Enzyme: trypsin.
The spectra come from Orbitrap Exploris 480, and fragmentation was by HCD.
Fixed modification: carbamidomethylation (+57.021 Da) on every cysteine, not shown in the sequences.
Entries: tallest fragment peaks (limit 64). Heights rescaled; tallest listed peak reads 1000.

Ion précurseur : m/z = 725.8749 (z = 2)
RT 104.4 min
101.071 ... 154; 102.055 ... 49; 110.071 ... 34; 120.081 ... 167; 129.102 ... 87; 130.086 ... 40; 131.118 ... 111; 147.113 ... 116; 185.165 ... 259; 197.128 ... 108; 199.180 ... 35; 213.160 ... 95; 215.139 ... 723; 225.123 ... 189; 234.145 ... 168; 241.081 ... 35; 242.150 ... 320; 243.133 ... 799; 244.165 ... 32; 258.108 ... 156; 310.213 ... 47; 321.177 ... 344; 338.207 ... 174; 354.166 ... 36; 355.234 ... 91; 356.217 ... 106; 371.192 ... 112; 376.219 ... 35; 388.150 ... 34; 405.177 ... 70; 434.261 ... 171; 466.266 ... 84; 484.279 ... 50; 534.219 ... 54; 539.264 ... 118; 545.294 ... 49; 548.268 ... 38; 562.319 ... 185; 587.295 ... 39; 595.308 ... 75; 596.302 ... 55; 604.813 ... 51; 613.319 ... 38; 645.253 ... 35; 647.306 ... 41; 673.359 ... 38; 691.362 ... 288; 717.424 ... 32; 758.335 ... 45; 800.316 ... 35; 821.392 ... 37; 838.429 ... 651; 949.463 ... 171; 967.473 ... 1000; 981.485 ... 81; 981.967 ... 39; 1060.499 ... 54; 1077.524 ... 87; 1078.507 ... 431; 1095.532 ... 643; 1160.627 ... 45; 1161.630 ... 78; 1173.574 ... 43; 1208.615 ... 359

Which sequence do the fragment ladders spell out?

Precursor at m/z 725.8749 and 2+, hence neutral mass 1449.735 Da.

y ions, from the C-terminus, starting at water plus a proton (19.018):
y1 147.113: +128.095 = K
y2 234.145: +87.032 = S
y3 321.177: +87.032 = S
y4 434.261: +113.084 = L/I
y5 562.319: +128.058 = Q
y6 691.362: +129.043 = E
y7 838.429: +147.067 = F
y8 967.473: +129.044 = E
y9 1095.532: +128.059 = Q
y10 1208.615: +113.083 = L/I
Subtracting the last y ion from MH+: 242.13 = maybe E + L/I, or K + N; order not shown

b fragments, read from the N-terminus, starting with one proton (1.007):
b2 243.133: +242.126 = maybe E + L/I, or K + N; order not shown
b3 356.217: +113.084 = L/I
b4 484.279: +128.062 = Q
b5 613.319: +129.040 = E

Sequence with mass gaps: <gap 242.126>LQEFEQLSSK. L is written for L/I.

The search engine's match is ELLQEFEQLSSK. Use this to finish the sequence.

EL weighs 242.127, for the gap of 242.126.
Calculated mass 1449.735 Da; observed 1449.735 Da.

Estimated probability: 0.99
Annotated peaks: 101.071 Imm-Q, 102.055 a1, 120.081 Imm-F, 129.102 y1-H2O, 130.086 y1-NH3, 147.113 y1, 215.139 a2, 225.123 b2-H2O, 234.145 y2, 242.150 internal LQ, 243.133 b2, 258.108 internal QE, 321.177 y3, 338.207 b3-H2O, 355.234 internal LLQ, 356.217 b3, 371.192 internal LQE, 405.177 internal QEF, 434.261 y4, 466.266 b4-H2O, 484.279 b4, 534.219 internal QEFE, 539.264 y9-H2O²⁺, 545.294 y5-NH3, 548.268 y9²⁺, 562.319 y5, 595.308 b5-H2O, 604.813 y10²⁺, 613.319 b5, 691.362 y6, 838.429 y7, 949.463 y8-H2O, 967.473 y8, 1077.524 y9-H2O, 1078.507 y9-NH3, 1095.532 y9, 1208.615 y10